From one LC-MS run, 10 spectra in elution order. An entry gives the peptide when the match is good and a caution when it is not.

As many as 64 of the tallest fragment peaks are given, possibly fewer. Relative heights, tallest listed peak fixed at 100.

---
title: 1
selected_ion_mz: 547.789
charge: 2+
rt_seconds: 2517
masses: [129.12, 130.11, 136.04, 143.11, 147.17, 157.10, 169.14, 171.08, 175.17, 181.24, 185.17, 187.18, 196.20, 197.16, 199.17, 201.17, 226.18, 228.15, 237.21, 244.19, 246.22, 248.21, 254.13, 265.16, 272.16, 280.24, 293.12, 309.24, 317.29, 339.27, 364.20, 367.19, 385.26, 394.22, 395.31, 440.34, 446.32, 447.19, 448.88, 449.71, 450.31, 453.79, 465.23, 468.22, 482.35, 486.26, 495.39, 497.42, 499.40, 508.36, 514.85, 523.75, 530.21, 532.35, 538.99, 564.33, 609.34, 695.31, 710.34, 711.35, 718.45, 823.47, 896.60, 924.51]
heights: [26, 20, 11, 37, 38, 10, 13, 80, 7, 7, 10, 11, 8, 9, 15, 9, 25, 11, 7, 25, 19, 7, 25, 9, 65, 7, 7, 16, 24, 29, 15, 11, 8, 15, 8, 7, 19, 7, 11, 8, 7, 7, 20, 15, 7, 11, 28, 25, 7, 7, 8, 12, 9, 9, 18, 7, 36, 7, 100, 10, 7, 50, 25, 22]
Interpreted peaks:
y1 +K: 147.17
y2 +V: 246.22
y3 +A: 317.29
y4 +E: 446.32
y5 +Y: 609.34
y6 +T: 710.34
y7 +L: 823.47
y8 +T: 924.51
b2 +[Delta:H(2)C(2)]-SG: 171.08
b3 +T: 272.16
b4 +L: 385.26
b5 +T: 486.26
y1-H2O: 129.12
y2-H2O: 228.15
y8-H2O²⁺: 453.79
y9-H2O²⁺: 482.35
b3-H2O: 254.13
b4-H2O: 367.19
b5-H2O: 468.22
a2: 143.11
a3: 244.19
precursor-H2O²⁺: 538.99
Imm-Y: 136.04
y4 13C: 447.19
y6 13C: 711.35
ID: [Delta:H(2)C(2)]-SGTLTYEAVK 85%
Backbone bonds with an ion: 8 of 9
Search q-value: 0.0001
Precursor neutral mass: 1093.563 Da

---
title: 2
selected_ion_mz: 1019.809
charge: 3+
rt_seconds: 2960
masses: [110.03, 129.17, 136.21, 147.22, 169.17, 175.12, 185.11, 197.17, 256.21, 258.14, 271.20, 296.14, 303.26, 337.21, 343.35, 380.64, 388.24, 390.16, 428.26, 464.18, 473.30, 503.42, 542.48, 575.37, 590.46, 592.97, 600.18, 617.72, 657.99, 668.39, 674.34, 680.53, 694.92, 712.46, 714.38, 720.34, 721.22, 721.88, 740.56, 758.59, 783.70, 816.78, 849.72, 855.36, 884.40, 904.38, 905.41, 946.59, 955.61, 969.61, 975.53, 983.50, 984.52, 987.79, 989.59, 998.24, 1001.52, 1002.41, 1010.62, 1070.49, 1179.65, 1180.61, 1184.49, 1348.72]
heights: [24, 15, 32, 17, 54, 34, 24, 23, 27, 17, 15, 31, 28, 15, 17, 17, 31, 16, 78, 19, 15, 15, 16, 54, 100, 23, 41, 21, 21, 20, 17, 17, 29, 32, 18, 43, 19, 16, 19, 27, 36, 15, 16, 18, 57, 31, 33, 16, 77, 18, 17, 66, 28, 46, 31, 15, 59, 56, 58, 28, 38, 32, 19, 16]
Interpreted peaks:
y1 +R: 175.12
y2 +Q: 303.26
y5 +EVH: 668.39
y7 +TD: 884.40
y8 +V: 983.50
y10 +PV: 1179.65
y10²⁺: 590.46
y12²⁺ +PA: 674.34
b2 +RV: 256.21
b4 +GN[Deamidated]: 428.26
b6 +GD: 600.18
b11: 1070.49
b13 +GG: 1184.49
b13²⁺: 592.97
b15²⁺ +M[Oxidation]G: 694.92
b19²⁺: 904.38
b21²⁺ +AP: 987.79
b3-NH3: 296.14
b9 or b18²⁺: 855.36
Imm-H: 110.03
Imm-Y: 136.21
y8 13C: 984.52
y10 13C: 1180.61
ID: RVGN[Deamidated]GDTGPNTGGM[Oxidation]GAYSPAPVVTDEVHQR as its M+1 isotope 85%
Backbone bonds with an ion: 15 of 29
Precursor neutral mass: 3056.405 Da (M+1 peak)

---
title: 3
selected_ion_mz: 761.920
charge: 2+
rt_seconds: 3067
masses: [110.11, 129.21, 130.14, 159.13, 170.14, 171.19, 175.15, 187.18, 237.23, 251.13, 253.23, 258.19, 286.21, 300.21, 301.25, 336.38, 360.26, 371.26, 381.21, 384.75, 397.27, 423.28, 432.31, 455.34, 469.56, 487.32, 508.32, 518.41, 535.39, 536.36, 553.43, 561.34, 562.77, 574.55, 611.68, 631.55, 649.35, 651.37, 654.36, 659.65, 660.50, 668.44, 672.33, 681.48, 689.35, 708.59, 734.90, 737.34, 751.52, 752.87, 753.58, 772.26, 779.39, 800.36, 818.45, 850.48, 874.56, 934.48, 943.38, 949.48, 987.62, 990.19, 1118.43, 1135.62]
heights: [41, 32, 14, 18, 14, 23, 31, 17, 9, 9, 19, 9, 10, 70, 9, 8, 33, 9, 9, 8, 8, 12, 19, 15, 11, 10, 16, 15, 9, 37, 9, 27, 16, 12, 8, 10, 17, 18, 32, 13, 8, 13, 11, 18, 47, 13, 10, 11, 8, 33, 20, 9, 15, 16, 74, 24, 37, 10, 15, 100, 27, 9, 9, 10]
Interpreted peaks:
y1 +R: 175.15
y2 +K[Carbamidomethyl]: 360.26
y7: 874.56
y8 +I: 987.62
b2 +EG: 187.18
b3 +L: 300.21
b5 +VH: 536.36
b6 +I: 649.35
b4-H2O: 381.21
b5-H2O: 518.41
a2: 159.13
a4: 371.26
a5: 508.32
a11: 1135.62
precursor-H2O²⁺: 752.87
Imm-H: 110.11
ID: EGLVHISQIADK[Carbamidomethyl]R 85%
Backbone bonds with an ion: 6 of 12
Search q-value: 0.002
Precursor neutral mass: 1521.825 Da

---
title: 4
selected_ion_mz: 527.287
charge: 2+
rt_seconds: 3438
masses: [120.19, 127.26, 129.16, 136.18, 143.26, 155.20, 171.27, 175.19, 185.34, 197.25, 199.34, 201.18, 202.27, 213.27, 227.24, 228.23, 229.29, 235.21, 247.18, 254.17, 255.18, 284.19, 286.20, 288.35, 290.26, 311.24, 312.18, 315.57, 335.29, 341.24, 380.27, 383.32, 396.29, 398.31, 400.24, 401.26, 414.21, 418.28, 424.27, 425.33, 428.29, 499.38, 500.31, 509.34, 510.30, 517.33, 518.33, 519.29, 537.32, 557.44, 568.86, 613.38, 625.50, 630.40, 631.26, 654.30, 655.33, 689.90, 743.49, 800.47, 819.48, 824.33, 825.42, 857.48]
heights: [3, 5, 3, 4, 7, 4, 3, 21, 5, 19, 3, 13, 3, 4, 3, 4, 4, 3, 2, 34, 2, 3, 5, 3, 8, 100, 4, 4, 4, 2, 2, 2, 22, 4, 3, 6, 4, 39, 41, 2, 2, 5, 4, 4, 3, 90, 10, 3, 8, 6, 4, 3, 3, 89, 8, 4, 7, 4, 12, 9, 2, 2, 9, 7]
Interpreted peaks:
y1 +R: 175.19
y2 +D: 290.26
y3 +Q: 418.28
y4 +V: 517.33
y5 +L: 630.40
y6 +L: 743.49
y7 +G: 800.47
y8 +G: 857.48
b2 +VN[Ammonia-loss]: 197.25
b3 +G: 254.17
b4 +G: 311.24
b5 +L: 424.27
b6 +L: 537.32
y3-H2O: 400.24
y4-H2O: 499.38
y5-NH3: 613.38
a5: 396.29
a6: 509.34
b5 13C: 425.33
y5 13C: 631.26
ID: VN[Ammonia-loss]GGLLVQDR 75%
Precursor neutral mass: 1052.559 Da

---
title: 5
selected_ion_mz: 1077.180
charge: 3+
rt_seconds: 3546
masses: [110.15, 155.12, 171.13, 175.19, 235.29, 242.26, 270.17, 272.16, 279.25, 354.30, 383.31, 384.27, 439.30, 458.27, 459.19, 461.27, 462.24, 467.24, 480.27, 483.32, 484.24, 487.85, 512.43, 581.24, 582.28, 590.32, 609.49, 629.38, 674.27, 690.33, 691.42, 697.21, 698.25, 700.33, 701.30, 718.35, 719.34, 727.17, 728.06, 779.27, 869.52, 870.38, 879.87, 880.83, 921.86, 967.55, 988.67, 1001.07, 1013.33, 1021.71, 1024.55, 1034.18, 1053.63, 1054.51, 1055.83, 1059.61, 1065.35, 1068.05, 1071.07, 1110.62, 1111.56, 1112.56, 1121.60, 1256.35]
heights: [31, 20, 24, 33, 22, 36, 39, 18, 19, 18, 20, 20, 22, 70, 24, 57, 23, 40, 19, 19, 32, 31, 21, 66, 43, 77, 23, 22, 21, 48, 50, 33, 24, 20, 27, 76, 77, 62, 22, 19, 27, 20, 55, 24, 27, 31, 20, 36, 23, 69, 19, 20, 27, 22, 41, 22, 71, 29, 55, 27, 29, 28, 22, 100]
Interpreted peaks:
y1 +R: 175.19
y5: 461.27
y6 +E: 590.32
y9²⁺ +IRD: 487.85
y12²⁺ +GGE: 609.49
y19²⁺: 879.87
y21²⁺ +PW: 1021.71
y22²⁺ +S: 1065.35
y23²⁺ +I: 1121.60
y26²⁺ +PTA: 1256.35
y28³⁺ +N[Deamidated]H: 921.86
y29³⁺ +H: 967.55
b4: 467.24
b6 +N[Deamidated]H: 719.34
b6-H2O: 701.30
a4: 439.30
Imm-H: 110.15
y5 13C: 462.24
ID: VETHN[Deamidated]HPTAISPWPGAATGSGGEIRDEGATGR 35%
Precursor neutral mass: 3228.518 Da

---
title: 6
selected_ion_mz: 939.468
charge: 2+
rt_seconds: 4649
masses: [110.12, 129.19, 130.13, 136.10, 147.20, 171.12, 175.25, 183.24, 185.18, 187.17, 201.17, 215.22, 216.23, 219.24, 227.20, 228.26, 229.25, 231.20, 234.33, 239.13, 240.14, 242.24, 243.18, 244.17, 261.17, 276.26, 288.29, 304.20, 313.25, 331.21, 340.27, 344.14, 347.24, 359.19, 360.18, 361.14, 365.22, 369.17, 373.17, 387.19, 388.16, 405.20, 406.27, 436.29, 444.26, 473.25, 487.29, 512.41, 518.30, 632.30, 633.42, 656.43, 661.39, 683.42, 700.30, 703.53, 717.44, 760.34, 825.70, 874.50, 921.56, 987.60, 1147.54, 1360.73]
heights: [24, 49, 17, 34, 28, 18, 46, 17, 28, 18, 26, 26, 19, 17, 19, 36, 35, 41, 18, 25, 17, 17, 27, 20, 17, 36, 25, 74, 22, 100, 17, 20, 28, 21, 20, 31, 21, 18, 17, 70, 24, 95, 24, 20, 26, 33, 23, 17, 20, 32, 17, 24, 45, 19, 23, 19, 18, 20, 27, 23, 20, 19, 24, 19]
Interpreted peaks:
y1 +K: 147.20
y3 +PS: 331.21
y4 +I: 444.26
y6 +GC[Carbamidomethyl]: 661.39
y7 +V: 760.34
y8 +N: 874.50
y9 +L: 987.60
y10 +C[Carbamidomethyl]: 1147.54
y13 +GGV: 1360.73
b2 +[Delta:H(2)C(2)]-YN: 304.20
b3 +T: 405.20
b4 +L: 518.30
b6 +GG: 632.30
y1-H2O: 129.19
y3-H2O: 313.25
b3-H2O: 387.19
a2: 276.26
Imm-Y: 136.10
b3 13C: 406.27
b6 13C: 633.42
ID: [Delta:H(2)C(2)]-YNTLGGVC[Carbamidomethyl]LNVGC[Carbamidomethyl]IPSK 90%
Backbone bonds with an ion: 12 of 16
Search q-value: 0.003
Precursor neutral mass: 1876.921 Da

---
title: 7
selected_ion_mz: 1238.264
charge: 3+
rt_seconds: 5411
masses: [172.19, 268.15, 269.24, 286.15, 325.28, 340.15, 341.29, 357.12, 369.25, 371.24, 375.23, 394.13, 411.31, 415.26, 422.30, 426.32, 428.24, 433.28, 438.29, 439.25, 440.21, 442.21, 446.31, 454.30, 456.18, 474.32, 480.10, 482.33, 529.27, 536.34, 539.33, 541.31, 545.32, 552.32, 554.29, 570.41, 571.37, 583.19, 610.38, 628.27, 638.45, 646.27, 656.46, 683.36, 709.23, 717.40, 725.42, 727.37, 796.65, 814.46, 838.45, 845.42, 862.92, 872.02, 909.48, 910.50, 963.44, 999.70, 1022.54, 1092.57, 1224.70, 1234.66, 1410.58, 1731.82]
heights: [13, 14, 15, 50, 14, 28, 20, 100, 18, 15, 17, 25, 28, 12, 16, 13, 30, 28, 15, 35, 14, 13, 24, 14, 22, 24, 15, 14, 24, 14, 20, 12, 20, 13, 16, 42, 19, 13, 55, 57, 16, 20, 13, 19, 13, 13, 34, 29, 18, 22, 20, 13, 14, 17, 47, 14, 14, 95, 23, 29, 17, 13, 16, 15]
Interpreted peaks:
y4: 433.28
y5 +H: 570.41
y6 +I: 683.36
y7 +L: 796.65
y10 +FYQ: 1234.66
y14²⁺: 814.46
y15²⁺ +N[Deamidated]: 872.02
y18²⁺ +PGT: 999.70
y20²⁺ +GE: 1092.57
b2 +NG: 172.19
b3 +N: 286.15
b4 +A: 357.12
b5 +V: 456.18
b9: 963.44
y4-H2O: 415.26
y5-H2O: 552.32
b3-H2O: 268.15
b4-NH3: 340.15
b5-H2O: 438.29
b5-NH3: 439.25
b6-NH3: 554.29
b7-NH3: 717.40
b8-NH3: 845.42
a5: 428.24
b5-NH3 13C: 440.21
ID: NGNAVDYQTGPIIWGEPGTN[Deamidated]GQHAFYQLIHQGTK 85%
Backbone bonds with an ion: 14 of 33
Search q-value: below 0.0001
Precursor neutral mass: 3711.770 Da

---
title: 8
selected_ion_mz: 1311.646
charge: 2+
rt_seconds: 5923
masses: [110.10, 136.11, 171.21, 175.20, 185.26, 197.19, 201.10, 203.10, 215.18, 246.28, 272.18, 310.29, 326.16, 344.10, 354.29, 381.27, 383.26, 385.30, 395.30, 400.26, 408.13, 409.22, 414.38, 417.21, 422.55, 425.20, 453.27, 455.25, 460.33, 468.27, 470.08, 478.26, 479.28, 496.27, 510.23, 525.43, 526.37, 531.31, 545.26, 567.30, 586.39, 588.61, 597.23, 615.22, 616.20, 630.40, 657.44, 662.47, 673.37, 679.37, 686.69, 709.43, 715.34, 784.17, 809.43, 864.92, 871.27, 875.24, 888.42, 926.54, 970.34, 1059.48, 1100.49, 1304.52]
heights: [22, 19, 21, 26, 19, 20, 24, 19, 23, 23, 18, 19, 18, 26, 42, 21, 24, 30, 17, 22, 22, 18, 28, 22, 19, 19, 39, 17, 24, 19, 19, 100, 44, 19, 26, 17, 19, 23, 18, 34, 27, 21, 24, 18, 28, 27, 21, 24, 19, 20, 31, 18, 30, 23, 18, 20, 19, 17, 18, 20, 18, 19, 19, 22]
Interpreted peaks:
y2 +YK: 310.29
y3 +A: 381.27
y4 +P: 478.26
y5 +H: 615.22
y7 +LM[Oxidation]: 875.24
y11: 1304.52
b2 +GL: 171.21
b4 +LT: 385.30
y4-H2O: 460.33
y5-H2O: 597.23
y9-H2O: 1100.49
b5-H2O: 496.27
b6-H2O: 567.30
b8-H2O: 809.43
Imm-H: 110.10
Imm-Y: 136.11
ID: GLLTEAELDDIFSVENLM[Oxidation]HPAYK as its M+1 isotope 80%
Precursor neutral mass: 2621.277 Da (M+1 peak)

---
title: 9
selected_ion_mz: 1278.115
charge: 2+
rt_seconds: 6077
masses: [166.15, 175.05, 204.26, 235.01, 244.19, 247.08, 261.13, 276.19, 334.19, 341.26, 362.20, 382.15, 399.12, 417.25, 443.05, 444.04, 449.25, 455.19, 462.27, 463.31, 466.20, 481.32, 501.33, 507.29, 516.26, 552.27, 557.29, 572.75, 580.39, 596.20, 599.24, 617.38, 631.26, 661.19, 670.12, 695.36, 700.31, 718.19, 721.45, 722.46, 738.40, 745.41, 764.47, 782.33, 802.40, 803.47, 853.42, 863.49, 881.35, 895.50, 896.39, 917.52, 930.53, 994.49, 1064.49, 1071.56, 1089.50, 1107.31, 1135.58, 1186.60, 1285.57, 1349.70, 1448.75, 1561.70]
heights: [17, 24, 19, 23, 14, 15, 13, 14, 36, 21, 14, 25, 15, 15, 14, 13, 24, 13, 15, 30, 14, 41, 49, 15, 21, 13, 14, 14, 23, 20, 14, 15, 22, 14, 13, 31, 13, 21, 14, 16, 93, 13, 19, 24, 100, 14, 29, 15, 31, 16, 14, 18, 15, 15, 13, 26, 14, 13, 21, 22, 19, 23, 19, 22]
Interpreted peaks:
y1 +R: 175.05
y2 +T: 276.19
y4 +PQ: 501.33
y6 +PM[Oxidation]: 745.41
y7 +G: 802.40
y8 +D: 917.52
y9 +F: 1064.49
y10 +A: 1135.58
y12 +VD: 1349.70
y13 +V: 1448.75
y14 +L: 1561.70
b4: 481.32
b5 +V: 580.39
b6 +D: 695.36
b7 +S: 782.33
b8 +V: 881.35
b9 +L: 994.49
y5-NH3: 631.26
b4-H2O: 463.31
b8-H2O: 863.49
b10-H2O: 1089.50
a5: 552.27
a8: 853.42
y7 13C: 803.47
ID: VMSM[Dioxidation]VDSVLLVVDAFDGPM[Oxidation]PQTR 55%; or VM[Dioxidation]SMVDSVLLVVDAFDGPM[Oxidation]PQTR 30%
Precursor neutral mass: 2554.215 Da

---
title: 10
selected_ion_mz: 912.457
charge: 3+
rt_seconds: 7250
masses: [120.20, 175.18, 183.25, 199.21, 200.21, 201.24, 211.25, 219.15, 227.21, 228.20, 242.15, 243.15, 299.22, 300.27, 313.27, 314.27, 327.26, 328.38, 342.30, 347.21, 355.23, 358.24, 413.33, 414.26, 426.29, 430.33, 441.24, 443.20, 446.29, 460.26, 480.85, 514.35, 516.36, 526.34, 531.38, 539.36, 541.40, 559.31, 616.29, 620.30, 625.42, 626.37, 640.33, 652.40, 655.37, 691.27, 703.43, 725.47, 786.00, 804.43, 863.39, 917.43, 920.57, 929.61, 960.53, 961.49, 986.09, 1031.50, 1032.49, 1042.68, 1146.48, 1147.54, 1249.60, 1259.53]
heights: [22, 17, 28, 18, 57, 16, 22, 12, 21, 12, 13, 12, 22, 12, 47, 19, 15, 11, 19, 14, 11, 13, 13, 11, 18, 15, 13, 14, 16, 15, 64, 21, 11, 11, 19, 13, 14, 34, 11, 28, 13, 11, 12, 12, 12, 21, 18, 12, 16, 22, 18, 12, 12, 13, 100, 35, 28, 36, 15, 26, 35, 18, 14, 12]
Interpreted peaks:
y1 +R: 175.18
y4 +GVV: 430.33
y6 +GE: 616.29
y7 +S: 703.43
y8 +C[Carbamidomethyl]: 863.39
y9 +P: 960.53
y9²⁺: 480.85
y10 +A: 1031.50
y10²⁺: 516.36
y11 +D: 1146.48
y12 +L: 1259.53
b5: 446.29
b12: 1249.60
y3-H2O: 355.23
b15-H2O²⁺: 786.00
a2: 219.15
a4: 347.21
b6-H2O or y5-H2O: 541.40
y5 or b6: 559.31
Imm-F: 120.20
y9 13C: 961.49
y10 13C: 1032.49
y11 13C: 1147.54
ID: VFGAALPEMFDAILLDAPC[Carbamidomethyl]SGEGVVR as its M+1 isotope 90%
Backbone bonds with an ion: 11 of 25
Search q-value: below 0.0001
Precursor neutral mass: 2734.349 Da (M+1 peak)

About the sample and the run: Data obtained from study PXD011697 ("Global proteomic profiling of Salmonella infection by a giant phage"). Cells pelleted, boiled in SDS buffer, separated on 12% SDS-PAGE, each lane cut into six slices, reduced (TCEP), alkylated (iodoacetamide), trypsin digested in gel; HPLC-ESI-MS/MS on Orbitrap Fusion Lumos. The proteins were cleaved with trypsin. The mass spectrometer used for acquisition was Orbitrap Fusion Lumos. Expect fragment mass errors of up to 0.5 m/z.